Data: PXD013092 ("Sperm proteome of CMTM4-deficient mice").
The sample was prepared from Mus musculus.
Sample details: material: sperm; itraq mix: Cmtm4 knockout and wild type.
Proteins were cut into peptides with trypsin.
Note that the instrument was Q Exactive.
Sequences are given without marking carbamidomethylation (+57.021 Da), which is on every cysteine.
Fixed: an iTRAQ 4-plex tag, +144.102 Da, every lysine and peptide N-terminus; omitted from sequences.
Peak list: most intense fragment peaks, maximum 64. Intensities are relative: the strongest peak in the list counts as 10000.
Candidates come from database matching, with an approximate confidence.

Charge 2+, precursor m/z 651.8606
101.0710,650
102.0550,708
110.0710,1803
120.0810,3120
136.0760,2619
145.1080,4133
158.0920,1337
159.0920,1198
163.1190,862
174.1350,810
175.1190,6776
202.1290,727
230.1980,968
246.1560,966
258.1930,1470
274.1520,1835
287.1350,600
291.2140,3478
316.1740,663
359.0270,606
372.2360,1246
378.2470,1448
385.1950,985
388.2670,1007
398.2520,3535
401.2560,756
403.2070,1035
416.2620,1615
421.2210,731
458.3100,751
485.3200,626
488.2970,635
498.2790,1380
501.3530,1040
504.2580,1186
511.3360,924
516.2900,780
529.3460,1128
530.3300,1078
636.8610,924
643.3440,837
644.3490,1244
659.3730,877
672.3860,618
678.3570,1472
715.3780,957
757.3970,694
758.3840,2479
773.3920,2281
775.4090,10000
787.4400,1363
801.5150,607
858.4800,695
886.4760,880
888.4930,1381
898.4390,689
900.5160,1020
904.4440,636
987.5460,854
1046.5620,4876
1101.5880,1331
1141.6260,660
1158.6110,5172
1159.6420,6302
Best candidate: GNSLQEILER (0.99)
Modified residues: only the fixed ones | Formula: C52[13C]3H95N16[15N]O19 | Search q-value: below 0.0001 | Source protein: Vigilin (Hdlbp, Q8VDJ3) | Protein positions: 315-324 | Organism: Mus musculus | Precursor neutral mass: 1301.707 Da
Peak identities:
Imm-Q	101.0710
Imm-E	102.0550
whole tag	145.1080
y(1)-NH3	158.0920
a(1)	174.1350
y(1)	175.1190
b(1)	202.1290
y(2)-NH3	287.1350
b(2)	316.1740
b(3)-H2O	385.1950
b(3)	403.2070
a(4)	488.2970
b(4)-H2O	498.2790
b(4)	516.2900
y(4)	530.3300
parent-NH3++	643.3440
b(5)	644.3490
y(5)	659.3730
b(6)	773.3920
a(7)	858.4800
b(7)	886.4760
y(7)	900.5160
y(8)	987.5460
y(9)	1101.5880